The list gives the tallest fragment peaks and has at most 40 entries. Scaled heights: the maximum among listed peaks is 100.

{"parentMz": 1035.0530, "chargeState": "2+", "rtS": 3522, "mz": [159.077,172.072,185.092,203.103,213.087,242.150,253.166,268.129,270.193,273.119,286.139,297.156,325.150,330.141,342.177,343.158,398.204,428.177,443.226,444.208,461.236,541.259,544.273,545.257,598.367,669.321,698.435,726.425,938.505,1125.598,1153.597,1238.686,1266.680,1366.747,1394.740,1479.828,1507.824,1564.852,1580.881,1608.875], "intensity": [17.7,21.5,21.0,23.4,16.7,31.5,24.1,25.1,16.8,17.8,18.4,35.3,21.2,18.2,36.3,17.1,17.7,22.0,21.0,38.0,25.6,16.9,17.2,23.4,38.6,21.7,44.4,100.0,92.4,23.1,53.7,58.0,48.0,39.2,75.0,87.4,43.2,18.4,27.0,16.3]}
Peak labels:
461.236	y5
270.193	b2
598.367	b5
726.425	b6
938.505	b8
1153.597	b10
1266.680	b11
1394.740	b12
1507.824	b13
1608.875	b14
286.139	y3-NH3
342.177	y4-H2O
343.158	y4-NH3
443.226	y5-H2O
444.208	y5-NH3
544.273	y6-H2O
545.257	y6-NH3
253.166	b2-NH3
698.435	a6
1125.598	a10
1238.686	a11
1366.747	a12
1479.828	a13
1580.881	a14
159.077	int. TG
172.072	int. GN
185.092	int. PD-CO
203.103	int. TT
213.087	int. PD
242.150	int. QL
273.119	int. TGN
330.141	int. TGNG
428.177	int. QPDS
541.259	int. PDSQL
669.321	int. PDSQLQ
Rank 1: LRTLNQPDSQLQLTTGNGL 99%
Formula: C87H149N27O31
Error: +0.1 ppm
Backbone bonds with an ion: 9 of 18
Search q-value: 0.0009
Protein match: Alpha-1-antitrypsin (SERPINA1, P01009)
Residues: 124-142
Protein's organism: Homo sapiens
Observed mass: 2068.091 Da
Order not shown by the fragments: L1-R2, T3-N5, P7-D8, S9-Q10, T15-L19

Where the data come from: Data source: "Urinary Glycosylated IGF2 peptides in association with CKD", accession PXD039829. Sample organism: Homo sapiens. Conditions of this sample: material: urine; method: CE-MS/MS, Orbitrap Velos, positive mode, HCD. These peptides were analyzed without prior protease digestion.